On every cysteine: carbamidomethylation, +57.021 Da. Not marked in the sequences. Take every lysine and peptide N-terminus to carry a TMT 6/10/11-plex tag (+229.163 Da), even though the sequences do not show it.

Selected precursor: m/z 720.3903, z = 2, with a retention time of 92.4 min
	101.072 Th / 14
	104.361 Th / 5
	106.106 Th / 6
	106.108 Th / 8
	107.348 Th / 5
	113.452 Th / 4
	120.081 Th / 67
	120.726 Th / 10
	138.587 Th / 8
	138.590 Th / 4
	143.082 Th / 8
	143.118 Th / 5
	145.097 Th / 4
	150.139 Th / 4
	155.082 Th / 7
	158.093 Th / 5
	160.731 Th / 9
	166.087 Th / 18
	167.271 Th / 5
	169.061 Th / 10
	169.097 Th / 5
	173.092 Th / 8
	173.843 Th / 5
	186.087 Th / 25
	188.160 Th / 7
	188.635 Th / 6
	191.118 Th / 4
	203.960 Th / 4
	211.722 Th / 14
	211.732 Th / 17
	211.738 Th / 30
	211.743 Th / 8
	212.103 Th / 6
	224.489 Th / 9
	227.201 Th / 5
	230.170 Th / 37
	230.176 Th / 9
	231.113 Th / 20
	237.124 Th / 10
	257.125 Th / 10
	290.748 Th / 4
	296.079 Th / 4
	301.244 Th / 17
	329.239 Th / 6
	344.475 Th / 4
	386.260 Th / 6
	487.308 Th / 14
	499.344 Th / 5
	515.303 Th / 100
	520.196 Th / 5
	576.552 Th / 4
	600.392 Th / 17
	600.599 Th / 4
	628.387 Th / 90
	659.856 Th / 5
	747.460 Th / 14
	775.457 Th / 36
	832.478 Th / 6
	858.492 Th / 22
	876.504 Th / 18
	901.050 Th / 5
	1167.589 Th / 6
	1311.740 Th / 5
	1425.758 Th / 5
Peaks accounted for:
Imm-Q: 101.072
Imm-F: 120.081
int(AA): 143.082
int(TA-CO): 145.097
int(TA-H2O): 155.082
int(GQ-CO): 158.093
y1: 166.087
int(TA): 173.092
int(GQ): 186.087
cleaved tag: 230.170
y2: 237.124
int(AGQ): 257.125
a1: 301.244
b1: 329.239
b2: 386.260
a3: 487.308
b3: 515.303
a4: 600.392
b4: 628.387
a5: 747.460
b5: 775.457
b6-H2O: 858.492
b6: 876.504
ID: VGEIFTAAGQAF, probability 99%
Modifications: only the fixed ones
Calculated monoisotopic mass: 1438.7659 Da
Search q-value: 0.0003

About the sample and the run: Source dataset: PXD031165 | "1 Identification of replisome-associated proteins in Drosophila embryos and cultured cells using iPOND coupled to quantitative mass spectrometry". The sample was obtained from Drosophila melanogaster. Sample details: material: whole embryos; time: 3-5 h after egg laying (post-MZT); extract: iPOND streptavidin pull-down of EdU-labelled nascent chromatin; multiplexed conditions: EdU pulse and thymidine chase replicates. Digestion of the proteins employed trypsin. The data were collected using HCD fragmentation.